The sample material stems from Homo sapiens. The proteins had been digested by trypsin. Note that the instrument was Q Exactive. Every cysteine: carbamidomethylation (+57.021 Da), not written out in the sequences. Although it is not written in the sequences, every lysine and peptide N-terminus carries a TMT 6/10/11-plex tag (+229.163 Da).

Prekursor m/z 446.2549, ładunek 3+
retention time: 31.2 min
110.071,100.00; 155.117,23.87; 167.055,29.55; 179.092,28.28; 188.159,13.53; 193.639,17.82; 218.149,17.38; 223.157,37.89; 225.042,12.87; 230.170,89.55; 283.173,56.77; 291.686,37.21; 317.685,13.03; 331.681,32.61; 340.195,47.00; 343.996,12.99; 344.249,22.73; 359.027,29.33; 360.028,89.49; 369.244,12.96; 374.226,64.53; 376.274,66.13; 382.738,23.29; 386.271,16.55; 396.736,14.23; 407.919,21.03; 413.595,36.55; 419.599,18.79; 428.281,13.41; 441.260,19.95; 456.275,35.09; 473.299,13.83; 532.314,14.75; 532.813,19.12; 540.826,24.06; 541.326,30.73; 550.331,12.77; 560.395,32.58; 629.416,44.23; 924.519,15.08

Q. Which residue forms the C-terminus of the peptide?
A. K, that is, lysine.

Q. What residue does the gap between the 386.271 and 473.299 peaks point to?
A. The gap comes to 87.028. The residue that fits is serine (S), residue mass 87.032.

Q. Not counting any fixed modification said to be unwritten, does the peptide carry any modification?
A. Yes, it bears phosphorylation on S4.

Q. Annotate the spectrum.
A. 376.274 y1, 560.395 y3, 386.271 b1, 193.639 b1^2+, 473.299 b2, 629.416 y4-98, 456.275 b2-17, 340.195 b4-98^2+, 396.736 b5-98^2+, 413.595 parent-98^3+, 110.071 immonium H, 230.170 tag ion

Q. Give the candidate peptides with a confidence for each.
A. RSHS[Phospho]LAK (prob. 0.98)

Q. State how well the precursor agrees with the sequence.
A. A theoretical m/z of 446.2549 puts the error at -0.1 ppm.